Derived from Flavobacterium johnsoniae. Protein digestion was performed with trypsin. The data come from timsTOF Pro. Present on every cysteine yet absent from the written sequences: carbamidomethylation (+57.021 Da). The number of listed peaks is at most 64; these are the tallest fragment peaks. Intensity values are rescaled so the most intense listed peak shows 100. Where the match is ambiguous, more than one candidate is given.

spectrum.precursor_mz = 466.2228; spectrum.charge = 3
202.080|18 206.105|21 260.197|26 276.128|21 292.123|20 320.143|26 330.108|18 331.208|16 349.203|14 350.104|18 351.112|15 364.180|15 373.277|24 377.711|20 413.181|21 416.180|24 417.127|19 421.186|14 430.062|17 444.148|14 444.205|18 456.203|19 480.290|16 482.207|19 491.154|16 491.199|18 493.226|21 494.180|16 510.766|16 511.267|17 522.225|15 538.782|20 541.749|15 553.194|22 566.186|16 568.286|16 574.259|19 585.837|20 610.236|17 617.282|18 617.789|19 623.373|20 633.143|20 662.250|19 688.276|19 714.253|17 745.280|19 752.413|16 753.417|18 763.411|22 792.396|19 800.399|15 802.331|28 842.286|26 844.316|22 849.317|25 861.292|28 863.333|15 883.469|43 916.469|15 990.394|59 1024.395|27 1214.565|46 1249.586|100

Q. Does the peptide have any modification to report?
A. None.

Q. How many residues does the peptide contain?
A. 11 amino acid residues.

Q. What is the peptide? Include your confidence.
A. FDNHMESYLLK - very high

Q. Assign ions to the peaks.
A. 1249.59 y10 | 883.47 y7 | 1024.40 b8 | 260.20 y2 | 373.28 y3 | 623.37 y5 | 511.27 y8²⁺+i | 510.77 y8²⁺ | 752.41 y6

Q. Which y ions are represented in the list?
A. y2, y3, y5, y6, y7, y8 and y10.

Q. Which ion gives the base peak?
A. m/z 1249.586, ion y10, the last 10 residues (DNHMESYLLK), charge 1+.

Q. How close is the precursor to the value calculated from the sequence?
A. Computed m/z 466.2237, giving -1.9 ppm error.

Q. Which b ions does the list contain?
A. b8.